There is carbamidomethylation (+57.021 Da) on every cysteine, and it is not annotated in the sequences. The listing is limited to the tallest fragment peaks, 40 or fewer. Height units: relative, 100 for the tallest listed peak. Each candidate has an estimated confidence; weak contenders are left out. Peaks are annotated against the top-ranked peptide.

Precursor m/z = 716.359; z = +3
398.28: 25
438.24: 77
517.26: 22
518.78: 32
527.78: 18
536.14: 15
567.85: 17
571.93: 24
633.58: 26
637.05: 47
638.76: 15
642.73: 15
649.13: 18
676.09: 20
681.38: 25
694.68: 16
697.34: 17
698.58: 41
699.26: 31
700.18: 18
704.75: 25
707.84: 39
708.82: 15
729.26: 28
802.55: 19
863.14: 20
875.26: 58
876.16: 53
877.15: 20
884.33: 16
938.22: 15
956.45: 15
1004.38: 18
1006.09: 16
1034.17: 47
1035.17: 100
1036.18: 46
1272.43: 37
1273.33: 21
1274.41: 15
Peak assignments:
* 438.24 = y7 2+
* 536.14 = y4
* 637.05 = b11 2+
* 649.13 = y5
* 676.09 = b12-H2O 2+
* 697.34 = y11 2+
* 802.55 = y13 2+
* 863.14 = b15 2+
* 875.26 = y7
* 1004.38 = y8
* 1272.43 = b11
* 1273.33 = b11 13C
Interpretation: SAQQEPIEFIEPEILM[Oxidation]TR 90%
Chemical formula: C94H151N23O32S; Theoretical neutral mass: 2146.0616 Da; Matched intensity: 32%; Backbone bonds with an ion: 7 of 17; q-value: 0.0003; From protein: non-specific serine/threonine protein kinase (KP509_24G066200, A0A8T2RY73); Position in protein: 432-449; Taxon: Ceratopteris richardii

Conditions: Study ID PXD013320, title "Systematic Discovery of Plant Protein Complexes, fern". The sample was prepared from Ceratopteris richardii. Conditions of this sample: run type: fraction series; material: frond extract; extract: native extract, size exclusion chromatography. The digesting enzyme was trypsin. MS used: Orbitrap Fusion. Fragment m/z values are accurate only to about 0.5.